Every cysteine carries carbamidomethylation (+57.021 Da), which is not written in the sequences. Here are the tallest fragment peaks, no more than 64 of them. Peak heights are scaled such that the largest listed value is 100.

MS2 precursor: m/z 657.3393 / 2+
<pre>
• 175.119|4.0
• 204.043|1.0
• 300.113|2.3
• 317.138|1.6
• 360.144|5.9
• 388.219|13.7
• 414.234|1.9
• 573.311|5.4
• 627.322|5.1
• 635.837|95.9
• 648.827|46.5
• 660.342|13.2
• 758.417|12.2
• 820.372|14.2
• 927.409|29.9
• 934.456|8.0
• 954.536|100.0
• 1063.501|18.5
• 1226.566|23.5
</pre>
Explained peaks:
| m/z | ion |
|---|---|
| 175.119 | y1 |
| 758.417 | y6 |
| 954.536 | y8 |
| 204.043 | b1 |
| 360.144 | b2 |
| 927.409 | b7 |
| 648.827 | p-NH3^2+ |
Proposed sequence: (+43.01)-CRPVNQEIVR (0.90)
Modified residues: carbamylation on the N-terminus; Elemental formula: C53H92N20O17S; Theoretical neutral mass: 1312.6670 Da; Precursor mass error: -2.2 ppm; Matched intensity: 50%; Cleavages seen: 5 of 9; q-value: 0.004; From protein: Basement membrane-specific heparan sulfate proteoglycan core protein (HSPG2, P98160); Organism: Homo sapiens; Order taken from the database: P3-V4, N5-E7, I8-V9

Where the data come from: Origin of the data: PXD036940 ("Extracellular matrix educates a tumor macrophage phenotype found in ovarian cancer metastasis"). The sample under study is from Homo sapiens. Experimental condition: clinical group: ovarian cancer metastasis; extract: ECM enrichment, urea solubilization, trypsin digest. Protease: trypsin. Data were collected on Q Exactive.